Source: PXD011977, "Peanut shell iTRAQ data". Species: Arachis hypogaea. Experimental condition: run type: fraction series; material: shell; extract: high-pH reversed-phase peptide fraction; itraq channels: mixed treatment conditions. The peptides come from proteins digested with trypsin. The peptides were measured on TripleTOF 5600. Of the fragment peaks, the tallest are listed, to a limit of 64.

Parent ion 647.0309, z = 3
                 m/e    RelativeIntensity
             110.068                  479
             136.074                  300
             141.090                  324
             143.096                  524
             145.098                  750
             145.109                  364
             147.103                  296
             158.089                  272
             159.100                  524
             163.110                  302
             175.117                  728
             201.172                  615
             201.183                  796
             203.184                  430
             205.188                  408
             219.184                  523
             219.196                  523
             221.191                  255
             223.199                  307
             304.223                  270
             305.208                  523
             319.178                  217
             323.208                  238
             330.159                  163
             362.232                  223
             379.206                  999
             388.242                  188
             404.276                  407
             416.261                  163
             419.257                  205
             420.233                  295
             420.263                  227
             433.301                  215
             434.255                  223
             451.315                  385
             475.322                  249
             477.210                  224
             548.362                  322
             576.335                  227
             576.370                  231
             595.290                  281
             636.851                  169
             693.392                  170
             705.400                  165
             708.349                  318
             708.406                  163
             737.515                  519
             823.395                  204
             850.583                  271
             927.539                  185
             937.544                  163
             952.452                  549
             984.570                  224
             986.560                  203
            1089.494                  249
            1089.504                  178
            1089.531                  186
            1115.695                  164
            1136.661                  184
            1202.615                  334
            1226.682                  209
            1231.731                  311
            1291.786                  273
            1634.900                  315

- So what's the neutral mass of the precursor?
  1938.071 Da, from (m/z − 1.00728) × 3.

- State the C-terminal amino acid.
  Arginine, symbol R.

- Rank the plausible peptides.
  [iTRAQ8plex]-K[iTRAQ8plex]LHEDLTN[Deamidated]GFR - 98%

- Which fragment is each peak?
  175.117: y1, 379.206: y3, 477.210: y4-NH3, 595.290: y5, 737.515: b1, 823.395: y7, 850.583: b2, 952.452: y8, 1089.494: y9, 1231.731: b5

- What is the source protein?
  V-type proton ATPase catalytic subunit A (Ahy_A04g021649, A0A445DLJ6), residues 690 to 700.

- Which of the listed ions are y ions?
  y1, y3, y5, y7, y8 and y9.

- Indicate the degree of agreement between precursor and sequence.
  Computed m/z 647.0334, giving -3.9 ppm error.

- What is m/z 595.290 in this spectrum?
  It is y5 at m/z 595.290: the last 5 residues (TNGFR), charge 1+.